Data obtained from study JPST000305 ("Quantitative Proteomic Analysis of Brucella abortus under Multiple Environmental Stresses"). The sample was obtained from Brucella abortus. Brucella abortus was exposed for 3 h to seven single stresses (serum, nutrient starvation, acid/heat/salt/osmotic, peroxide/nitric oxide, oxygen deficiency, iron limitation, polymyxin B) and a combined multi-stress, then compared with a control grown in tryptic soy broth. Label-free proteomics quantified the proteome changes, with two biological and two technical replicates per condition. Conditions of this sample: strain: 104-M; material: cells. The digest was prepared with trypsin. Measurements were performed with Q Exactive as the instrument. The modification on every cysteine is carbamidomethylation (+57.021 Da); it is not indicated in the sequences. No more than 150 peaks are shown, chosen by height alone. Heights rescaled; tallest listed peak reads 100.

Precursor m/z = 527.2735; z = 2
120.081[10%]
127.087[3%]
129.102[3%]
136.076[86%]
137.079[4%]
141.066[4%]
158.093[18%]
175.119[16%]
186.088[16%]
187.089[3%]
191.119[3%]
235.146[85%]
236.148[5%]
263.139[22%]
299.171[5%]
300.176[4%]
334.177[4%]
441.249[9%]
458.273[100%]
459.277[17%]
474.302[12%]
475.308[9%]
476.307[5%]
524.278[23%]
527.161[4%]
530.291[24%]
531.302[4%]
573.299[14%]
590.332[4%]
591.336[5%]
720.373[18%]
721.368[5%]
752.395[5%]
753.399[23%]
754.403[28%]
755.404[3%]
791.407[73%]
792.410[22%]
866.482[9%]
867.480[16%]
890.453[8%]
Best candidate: YVAFDPVSR (prob. 99%)
Molecular formula: C49H72N12O14
Precursor error: +3.2 ppm
Matched intensity: 69%
Bonds covered: 5 of 8
Protein match: Threonylcarbamoyl-AMP synthase (BruAb1_0428, Q57EW0)
Residues: 73-81
Taxon: Brucella abortus
Residues whose order the peaks leave open: Y1-V2, P6-S8
Matched peaks: 458.273 [y4] | 136.076 [imm. Y] | 235.146 [a2] | 791.407 [y7] | 263.139 [b2] | 792.410 [y7 iso1] | 720.373 [y6] | 158.093 [y1-NH3] | 459.277 [y4 iso1] | 175.119 [y1] | 573.299 [y5] | 120.081 [imm. F] | 441.249 [y4-NH3] | 236.148 [a2 iso1] | 137.079 [imm. Y iso1] | 334.177 [b3]